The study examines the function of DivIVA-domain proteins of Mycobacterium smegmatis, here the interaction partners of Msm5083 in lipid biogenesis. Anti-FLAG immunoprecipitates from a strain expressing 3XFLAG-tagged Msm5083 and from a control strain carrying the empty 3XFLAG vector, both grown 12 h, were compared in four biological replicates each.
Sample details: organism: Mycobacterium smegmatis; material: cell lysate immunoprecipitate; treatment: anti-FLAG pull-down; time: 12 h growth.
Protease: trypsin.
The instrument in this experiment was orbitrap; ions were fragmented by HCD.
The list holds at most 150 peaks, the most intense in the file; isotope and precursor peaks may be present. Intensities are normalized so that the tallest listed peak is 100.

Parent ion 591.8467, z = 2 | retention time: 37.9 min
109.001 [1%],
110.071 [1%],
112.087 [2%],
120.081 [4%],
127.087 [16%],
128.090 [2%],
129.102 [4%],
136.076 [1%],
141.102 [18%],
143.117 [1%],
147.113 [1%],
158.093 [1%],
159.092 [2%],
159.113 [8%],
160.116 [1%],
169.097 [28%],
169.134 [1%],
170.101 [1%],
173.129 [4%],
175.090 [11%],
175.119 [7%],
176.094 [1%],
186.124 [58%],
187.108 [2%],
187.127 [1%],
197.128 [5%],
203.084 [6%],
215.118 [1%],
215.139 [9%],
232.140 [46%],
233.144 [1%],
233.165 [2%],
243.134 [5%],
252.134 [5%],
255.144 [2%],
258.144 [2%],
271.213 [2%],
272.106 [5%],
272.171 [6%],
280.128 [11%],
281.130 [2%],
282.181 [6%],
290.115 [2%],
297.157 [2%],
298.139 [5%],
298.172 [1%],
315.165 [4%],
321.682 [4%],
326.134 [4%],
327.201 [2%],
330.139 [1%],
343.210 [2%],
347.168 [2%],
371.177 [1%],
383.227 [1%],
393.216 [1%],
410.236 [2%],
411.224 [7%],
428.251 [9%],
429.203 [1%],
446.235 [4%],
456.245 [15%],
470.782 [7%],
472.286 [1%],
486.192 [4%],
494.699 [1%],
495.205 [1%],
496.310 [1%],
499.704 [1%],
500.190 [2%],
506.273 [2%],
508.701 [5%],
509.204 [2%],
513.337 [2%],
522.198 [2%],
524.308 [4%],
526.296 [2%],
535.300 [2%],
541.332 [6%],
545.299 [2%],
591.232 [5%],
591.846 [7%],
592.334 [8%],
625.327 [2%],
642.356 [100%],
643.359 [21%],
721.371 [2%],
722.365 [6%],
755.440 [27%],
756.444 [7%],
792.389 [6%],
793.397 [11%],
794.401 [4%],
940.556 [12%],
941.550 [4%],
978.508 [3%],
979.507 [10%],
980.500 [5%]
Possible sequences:
1. IEK(+57.02)LPVVDGR (probable)
Modified residues: carbamidomethylation on K3
Calculated mass: 1181.6768 Da
Share of listed intensity explained: 48%
Fragment assignments:
  175.119 y1
  232.140 y2
  347.168 y3
  446.235 y4
  545.299 y5
  642.356 y6
  321.682 y6^2
  755.440 y7
  940.556 y8
  470.782 y8^2
  535.300 y9^2
  243.134 b2
  428.251 b3
  541.332 b4
  158.093 y1-NH3
  330.139 y3-NH3
  625.327 y6-NH3
  526.296 y9-H2O^2
  410.236 b3-H2O
  411.224 b3-NH3
  524.308 b4-NH3
  215.139 a2
  513.337 a4
  591.846 precursor^2
  169.134 internal PV-CO
  197.128 internal PV
  297.157 internal EK(+57.02)-H2O
  315.165 internal EK(+57.02)
  112.087 imm. R-NH3
  233.144 y2 M+1
  643.359 y6 M+1
  756.444 y7 M+1